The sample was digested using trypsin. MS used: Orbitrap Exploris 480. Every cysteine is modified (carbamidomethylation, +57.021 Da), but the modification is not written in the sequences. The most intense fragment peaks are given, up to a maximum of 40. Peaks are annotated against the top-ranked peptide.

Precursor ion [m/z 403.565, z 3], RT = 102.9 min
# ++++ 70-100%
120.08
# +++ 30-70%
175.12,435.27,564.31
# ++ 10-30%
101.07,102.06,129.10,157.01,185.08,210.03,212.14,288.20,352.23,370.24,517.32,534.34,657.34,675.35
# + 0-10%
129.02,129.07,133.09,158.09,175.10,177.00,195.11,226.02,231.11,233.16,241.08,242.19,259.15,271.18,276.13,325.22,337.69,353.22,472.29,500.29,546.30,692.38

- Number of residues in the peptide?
  9 residues in total.

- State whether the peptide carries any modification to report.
  Negative.

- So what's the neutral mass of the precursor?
  Subtract 1.00728 from the m/z and multiply the result by 3: 1207.673 Da.

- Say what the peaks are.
  175.12 y1 +R, 288.20 y2 +L, 435.27 y3 +F, 564.31 y4 +E, 692.38 y5 +Q, 242.19 b2 +KL, 370.24 b3 +Q, 517.32 b4 +F, 158.09 y1-NH3, 271.18 y2-NH3, 546.30 y4-H2O, 675.35 y5-NH3, 337.69 y5-H2O(2+), 352.23 b3-H2O, 353.22 b3-NH3, 500.29 b4-NH3, 276.13 int. QF, 101.07 imm. Q, 102.06 imm. E, 120.08 imm. F

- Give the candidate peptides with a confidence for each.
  {"KLQFQEFLR": "high"}